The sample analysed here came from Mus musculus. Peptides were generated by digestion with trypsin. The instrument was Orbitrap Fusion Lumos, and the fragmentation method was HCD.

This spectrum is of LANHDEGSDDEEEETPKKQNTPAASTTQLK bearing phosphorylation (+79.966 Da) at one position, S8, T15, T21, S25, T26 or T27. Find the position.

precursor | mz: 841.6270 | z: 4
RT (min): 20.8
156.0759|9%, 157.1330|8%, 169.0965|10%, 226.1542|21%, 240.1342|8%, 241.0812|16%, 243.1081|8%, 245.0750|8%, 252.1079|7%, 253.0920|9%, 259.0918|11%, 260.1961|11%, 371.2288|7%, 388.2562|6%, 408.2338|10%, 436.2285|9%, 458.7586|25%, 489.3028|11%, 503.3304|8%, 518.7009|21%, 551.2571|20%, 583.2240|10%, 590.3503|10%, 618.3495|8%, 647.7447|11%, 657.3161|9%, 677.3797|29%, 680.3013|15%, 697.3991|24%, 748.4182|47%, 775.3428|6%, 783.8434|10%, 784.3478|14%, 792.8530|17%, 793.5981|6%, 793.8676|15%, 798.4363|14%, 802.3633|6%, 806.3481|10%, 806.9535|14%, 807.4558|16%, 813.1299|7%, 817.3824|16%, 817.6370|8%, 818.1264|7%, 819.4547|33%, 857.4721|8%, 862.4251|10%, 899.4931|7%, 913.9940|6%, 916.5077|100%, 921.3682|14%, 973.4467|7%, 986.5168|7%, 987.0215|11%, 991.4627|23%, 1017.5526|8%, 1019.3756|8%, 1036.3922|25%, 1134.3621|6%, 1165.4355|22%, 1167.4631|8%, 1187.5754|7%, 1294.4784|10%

A fit to y(16)++ at 857.4721, y(18)++ at 986.5168 and b(10) at 1134.3621 is obtained with S8 and not with T15. What is seen for y(15)++ at 806.9535, y(16)++ at 857.4721 and y(10) at 1017.5526 fits S8 and does not fit T21. The signal assigned to y(7) at 748.4182, y(8) at 819.4547 and y(9) at 916.5077 is compatible with S8 and not with S25. Site = S8; peptide = LANHDEGS[+79.9663]DDEEEETPKKQNTPAASTTQLK.

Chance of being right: 99%
Fragment ions:
  916.5077 y(9)
  748.4182 y(7)
  819.4547 y(8)
  677.3797 y(6)
  458.7586 y(9)++
  1036.3922 b(10)-H3PO4
  697.3991 int. PKKQNT
  1165.4355 b(11)-H3PO4
  226.1542 int. PK
  518.7009 b(10)-H3PO4++
  551.2571 b(5)
  241.0812 int. EE-H2O
  807.4558 y(15)++ isotope
  680.3013 b(6)
  921.3682 b(9)-H3PO4
  798.4363 y(15)-NH3++
  806.9535 y(15)++
  489.3028 y(4)
  259.0918 int. EE
  260.1961 y(2)
  987.0215 y(18)++ isotope
  647.7447 b(12)-H3PO4++
  408.2338 a(4)
  583.2240 b(11)-H3PO4++
  1294.4784 b(12)-H3PO4
  169.0965 int. PA
  806.3481 b(8)-H3PO4
  590.3503 y(5)
  436.2285 b(4)
  253.0920 int. HD
  243.1081 int. QN
  1017.5526 y(10)
  857.4721 y(16)++
  157.1330 a(2)
  240.1342 int. PAA
  245.0750 int. DE
  986.5168 y(18)++
  252.1079 int. NH
  371.2288 y(3)-NH3
  1134.3621 b(10)
  388.2562 y(3)